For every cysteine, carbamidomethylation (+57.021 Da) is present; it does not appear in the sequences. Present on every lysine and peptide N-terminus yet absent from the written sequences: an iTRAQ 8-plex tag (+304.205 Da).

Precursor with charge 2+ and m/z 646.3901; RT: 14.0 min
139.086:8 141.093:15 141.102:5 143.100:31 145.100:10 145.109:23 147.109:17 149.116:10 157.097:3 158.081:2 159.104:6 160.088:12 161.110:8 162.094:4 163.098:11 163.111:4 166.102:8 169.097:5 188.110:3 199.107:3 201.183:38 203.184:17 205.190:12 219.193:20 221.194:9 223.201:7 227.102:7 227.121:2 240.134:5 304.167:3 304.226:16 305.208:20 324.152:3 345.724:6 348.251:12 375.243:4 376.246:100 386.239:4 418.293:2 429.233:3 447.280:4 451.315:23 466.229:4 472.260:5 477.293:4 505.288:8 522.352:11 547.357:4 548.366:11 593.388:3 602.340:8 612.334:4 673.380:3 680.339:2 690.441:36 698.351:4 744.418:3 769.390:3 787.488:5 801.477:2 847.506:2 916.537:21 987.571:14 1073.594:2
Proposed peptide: APEPAAK (70%) or anything else (30%)
Precursor neutral mass: 1290.766 Da
Peak labels: 240.134 [int(PAA)], 305.208 [cleaved tag], 324.152 [int(PEP)], 345.724 [y4++], 348.251 [a1], 376.246 [b1], 451.315 [y1], 466.229 [int(PEPAA)], 522.352 [y2], 593.388 [y3], 602.340 [b3], 690.441 [y4], 801.477 [y5-H2O], 916.537 [y6]

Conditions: Organism(s): Microcystis aeruginosa. Experimental condition: strain: FACHB-905; material: cells; medium: BG-11 with varied phosphorus; time: 7 days; mixed conditions: phosphorus 5.4 mg/L (2 replicates), 0.054 mg/L (3 replicates), 0 mg/L (3 replicates); fraction: SCX fraction 8. Cleaved with trypsin. Run on Q Exactive HF, fragmented with HCD.